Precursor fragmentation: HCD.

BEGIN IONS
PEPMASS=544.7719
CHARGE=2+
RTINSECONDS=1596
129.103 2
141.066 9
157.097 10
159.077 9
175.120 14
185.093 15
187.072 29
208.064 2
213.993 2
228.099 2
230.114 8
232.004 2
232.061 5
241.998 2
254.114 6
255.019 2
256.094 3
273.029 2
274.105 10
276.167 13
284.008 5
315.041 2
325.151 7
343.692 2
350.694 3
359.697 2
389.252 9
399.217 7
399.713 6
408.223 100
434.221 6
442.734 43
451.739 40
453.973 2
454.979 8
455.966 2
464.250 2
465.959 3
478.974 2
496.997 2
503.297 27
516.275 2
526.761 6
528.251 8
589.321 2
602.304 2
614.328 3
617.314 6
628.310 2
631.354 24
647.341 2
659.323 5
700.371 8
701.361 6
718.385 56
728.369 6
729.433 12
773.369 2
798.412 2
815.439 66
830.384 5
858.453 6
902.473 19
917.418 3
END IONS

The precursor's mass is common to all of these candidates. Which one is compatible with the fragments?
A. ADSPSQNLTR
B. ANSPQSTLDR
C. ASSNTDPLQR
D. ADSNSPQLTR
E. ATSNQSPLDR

Answer: A

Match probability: 0.99
Labelled peaks: 157.097 (internal-SP-CO), 159.077 (a2+), 175.120 (y1+), 185.093 (internal-SP), 187.072 (b2+), 256.094 (b3-H2O+), 274.105 (b3+), 276.167 (y2+), 350.694 (y6-H2O++), 359.697 (y6++), 389.252 (y3+), 399.217 (y7-H2O++), 399.713 (y7-NH3++), 408.223 (y7++), 442.734 (y8-H2O++), 451.739 (y8++), 503.297 (y4+), 614.328 (y5-NH3+), 631.354 (y5+), 700.371 (y6-H2O+), 701.361 (y6-NH3+), 718.385 (y6+), 798.412 (y7-NH3+), 815.439 (y7+), 902.473 (y8+)